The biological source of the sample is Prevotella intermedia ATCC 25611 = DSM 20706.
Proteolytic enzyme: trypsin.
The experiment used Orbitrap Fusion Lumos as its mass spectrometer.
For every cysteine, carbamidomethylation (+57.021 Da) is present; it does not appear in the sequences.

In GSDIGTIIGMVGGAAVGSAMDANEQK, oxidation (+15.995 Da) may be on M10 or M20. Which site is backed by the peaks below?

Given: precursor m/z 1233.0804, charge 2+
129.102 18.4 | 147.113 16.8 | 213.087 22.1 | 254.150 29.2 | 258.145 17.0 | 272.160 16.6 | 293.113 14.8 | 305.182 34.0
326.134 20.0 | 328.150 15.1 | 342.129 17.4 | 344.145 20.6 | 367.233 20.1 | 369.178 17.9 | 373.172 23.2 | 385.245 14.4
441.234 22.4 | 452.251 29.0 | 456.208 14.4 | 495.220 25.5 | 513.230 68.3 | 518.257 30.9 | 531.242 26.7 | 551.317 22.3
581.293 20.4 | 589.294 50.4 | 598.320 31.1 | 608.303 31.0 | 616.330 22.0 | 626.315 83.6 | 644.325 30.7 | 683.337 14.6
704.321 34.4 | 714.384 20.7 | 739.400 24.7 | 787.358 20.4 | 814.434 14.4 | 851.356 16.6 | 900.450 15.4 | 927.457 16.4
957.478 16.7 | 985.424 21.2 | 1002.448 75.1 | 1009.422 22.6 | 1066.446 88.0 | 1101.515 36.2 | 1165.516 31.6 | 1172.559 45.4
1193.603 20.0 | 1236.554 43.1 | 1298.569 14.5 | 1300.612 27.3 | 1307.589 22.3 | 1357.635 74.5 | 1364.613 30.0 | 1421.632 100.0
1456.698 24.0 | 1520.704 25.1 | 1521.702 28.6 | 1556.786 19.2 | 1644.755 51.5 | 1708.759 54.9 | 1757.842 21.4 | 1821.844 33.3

The modified site is M20, giving GSDIGTIIGMVGGAAVGSAM(ox)DANEQK. y10 at 1066.446, y12 at 1236.554 and y15 at 1421.632 can be matched with the modification on M20, but not with it on M10.

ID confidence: secure, 99%
Fragment assignments:
129.102  y1-H2O
147.113  y1
254.150  int(IGT-H2O)
258.145  y2-NH3
272.160  int(IGT)
373.172  b4
385.245  int(IGTI)
513.230  b6-H2O
518.257  y4
531.242  b6
589.294  y5
616.330  a7
626.315  b7-H2O
644.325  b7
704.321  y6
739.400  b8-H2O
787.358  y7-CH4SO
814.434  b9
851.356  y7
927.457  b10-H2O
1002.448  y10-CH4SO
1009.422  y9
1066.446  y10
1101.515  y11-CH4SO
1165.516  y11
1172.559  y12-CH4SO
1236.554  y12
1300.612  y14-CH4SO
1307.589  y13
1357.635  y15-CH4SO
1364.613  y14
1421.632  y15
1456.698  y16-CH4SO
1520.704  y16
1521.702  y16 isotope
1644.755  y18-CH4SO
1708.759  y18
1757.842  y19-CH4SO
1821.844  y19